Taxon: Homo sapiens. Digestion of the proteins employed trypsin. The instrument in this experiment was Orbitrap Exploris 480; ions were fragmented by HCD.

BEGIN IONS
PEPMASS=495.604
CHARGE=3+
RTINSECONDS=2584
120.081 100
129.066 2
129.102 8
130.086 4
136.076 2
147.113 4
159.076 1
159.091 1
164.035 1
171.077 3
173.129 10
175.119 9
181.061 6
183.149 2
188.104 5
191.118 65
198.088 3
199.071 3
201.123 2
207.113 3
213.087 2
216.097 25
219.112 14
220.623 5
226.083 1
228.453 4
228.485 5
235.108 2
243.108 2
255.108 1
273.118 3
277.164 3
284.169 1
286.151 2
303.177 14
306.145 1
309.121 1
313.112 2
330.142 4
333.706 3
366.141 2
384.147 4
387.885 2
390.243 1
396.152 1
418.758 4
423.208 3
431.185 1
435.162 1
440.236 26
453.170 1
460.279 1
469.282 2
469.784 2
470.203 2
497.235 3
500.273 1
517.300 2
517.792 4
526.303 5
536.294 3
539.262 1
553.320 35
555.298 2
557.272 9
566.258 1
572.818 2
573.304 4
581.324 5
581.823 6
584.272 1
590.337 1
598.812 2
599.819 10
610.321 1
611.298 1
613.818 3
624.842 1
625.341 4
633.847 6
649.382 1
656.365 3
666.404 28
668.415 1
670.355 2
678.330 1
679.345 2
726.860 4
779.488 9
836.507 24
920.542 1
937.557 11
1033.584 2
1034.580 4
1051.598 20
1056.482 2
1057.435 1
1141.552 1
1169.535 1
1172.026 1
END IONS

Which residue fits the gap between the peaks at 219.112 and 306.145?
The gap amounts to 87.033; the matching residue is serine (S) at residue mass 87.032.

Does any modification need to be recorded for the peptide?
No, nothing to report.

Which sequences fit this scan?
AFSQNTGLILHQR
Assignment confidence: 99%

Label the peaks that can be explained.
immonium F at 120.081, a2 at 191.118, y4 at 553.320, y5 at 666.404, y3 at 440.236, internal SQ at 216.097, y7 at 836.507, y9 at 1051.598, b2 at 219.112, y2 at 303.177, y8 at 937.557, y6 at 779.488, y1 at 175.119, y10-NH3^2+ at 581.823, y11^2+ at 633.847, internal SQ-CO at 188.104, y10-H2O^2+ at 581.324, y9^2+ at 526.303, y3^2+ at 220.623, y9-NH3^2+ at 517.792, internal SQN at 330.142, y7^2+ at 418.758, y9-NH3 at 1034.580, y11-NH3^2+ at 625.341, internal SQ-H2O at 198.088, y4-NH3 at 536.294, y3-NH3 at 423.208, y4^2+ at 277.164, internal FS-CO at 207.113, y5^2+ at 333.706, internal NTG at 273.118, y8^2+ 13C at 469.784, internal FS at 235.108, y8^2+ at 469.282, y9-H2O^2+ at 517.300, internal QN at 243.108, y2-NH3 at 286.151, y9-H2O at 1033.584, internal TG at 159.076, y6^2+ at 390.243, y8-H2O^2+ at 460.279, y11-H2O^2+ at 624.842, internal NTG-H2O at 255.108, y10^2+ at 590.337, y5-NH3 at 649.382, b3 at 306.145, internal SQNT at 431.185

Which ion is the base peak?
At m/z 120.081: immonium F, corresponding to the immonium ion of phenylalanine.

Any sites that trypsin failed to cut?
There are none.